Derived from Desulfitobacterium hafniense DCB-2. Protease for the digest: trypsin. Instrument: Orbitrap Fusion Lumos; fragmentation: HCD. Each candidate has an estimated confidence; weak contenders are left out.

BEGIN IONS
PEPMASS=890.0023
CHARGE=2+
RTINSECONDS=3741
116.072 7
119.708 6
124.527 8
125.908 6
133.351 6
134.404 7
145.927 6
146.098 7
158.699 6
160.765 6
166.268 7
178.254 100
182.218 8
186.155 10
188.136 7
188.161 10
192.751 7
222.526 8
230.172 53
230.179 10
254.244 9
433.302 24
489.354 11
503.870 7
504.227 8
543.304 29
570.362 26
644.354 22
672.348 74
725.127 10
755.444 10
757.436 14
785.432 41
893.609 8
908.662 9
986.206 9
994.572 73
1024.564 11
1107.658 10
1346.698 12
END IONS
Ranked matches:
#1 [TMT6plex]-PSEEIPAAANHGK[TMT6plex] - confident, 99%
Mods: a TMT 6/10/11-plex tag on the N-terminus and a TMT 6/10/11-plex tag on K13 | Formula: C72[13C]8H129N19[15N]2O24 | Theoretical neutral mass: 1777.9728 Da | Backbone bonds with an ion: 6 of 12 | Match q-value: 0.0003 | Organism: Desulfitobacterium hafniense
Explained peaks: [(433.302, "y2"), (570.362, "y3"), (755.444, "y5"), (994.572, "y8"), (1107.658, "y9"), (543.304, "b3"), (672.348, "b4"), (785.432, "b5"), (1024.564, "b8"), (1346.698, "b11"), (644.354, "a4"), (757.436, "a5"), (230.172, "tag ion")]